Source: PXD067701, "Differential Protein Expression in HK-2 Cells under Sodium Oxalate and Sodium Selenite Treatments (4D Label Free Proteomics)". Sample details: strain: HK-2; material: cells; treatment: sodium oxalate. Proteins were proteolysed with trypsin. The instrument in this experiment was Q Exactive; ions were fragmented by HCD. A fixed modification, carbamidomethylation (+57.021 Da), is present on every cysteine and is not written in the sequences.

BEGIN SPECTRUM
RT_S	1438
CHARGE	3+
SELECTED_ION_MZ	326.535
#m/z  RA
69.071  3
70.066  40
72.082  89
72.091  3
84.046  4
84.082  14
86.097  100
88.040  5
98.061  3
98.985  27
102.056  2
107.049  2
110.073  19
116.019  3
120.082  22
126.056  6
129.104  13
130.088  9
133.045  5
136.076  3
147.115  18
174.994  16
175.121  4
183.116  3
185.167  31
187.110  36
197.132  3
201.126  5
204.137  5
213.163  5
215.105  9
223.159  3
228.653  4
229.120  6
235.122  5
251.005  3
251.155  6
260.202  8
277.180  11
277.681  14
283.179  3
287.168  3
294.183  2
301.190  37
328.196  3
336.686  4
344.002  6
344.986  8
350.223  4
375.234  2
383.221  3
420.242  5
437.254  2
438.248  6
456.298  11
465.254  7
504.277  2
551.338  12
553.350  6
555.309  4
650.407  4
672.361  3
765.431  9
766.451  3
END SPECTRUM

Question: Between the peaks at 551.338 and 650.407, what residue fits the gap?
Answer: The difference is 99.069, which corresponds to valine (V), residue mass 99.068.

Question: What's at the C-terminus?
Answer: K, lysine.

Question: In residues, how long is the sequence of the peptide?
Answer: A total of 9 residues.

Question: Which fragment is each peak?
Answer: y1 at 147.115; y2 at 204.137; y3 at 301.190; y4 at 438.248; y5 at 551.338; y6 at 650.407; y7 at 765.431; y7^2 at 383.221; b2 at 213.163; y1-18 at 129.104; y1-17 at 130.088; y2-17 at 187.110; y3-18 at 283.179; y4-18 at 420.242; a2 at 185.167; int(ID-28) at 201.126; int(DV) at 215.105; int(LH-28) at 223.159; int(ID) at 229.120; int(HP) at 235.122; int(LH) at 251.155; int(VLH) at 350.223; int(DVLH) at 465.254; immonium P at 70.066; immonium V at 72.082; immonium K-17 at 84.082; immonium L/I at 86.097; immonium D at 88.040; immonium H at 110.073

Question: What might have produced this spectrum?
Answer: VIDVLHPGK
Certainty: 99%
Also possible: n/a

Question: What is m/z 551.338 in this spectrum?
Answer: That peak, m/z 551.338, is y5: the last 5 residues (LHPGK), charge 1+.

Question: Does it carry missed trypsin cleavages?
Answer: None were missed.

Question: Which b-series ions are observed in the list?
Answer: b2.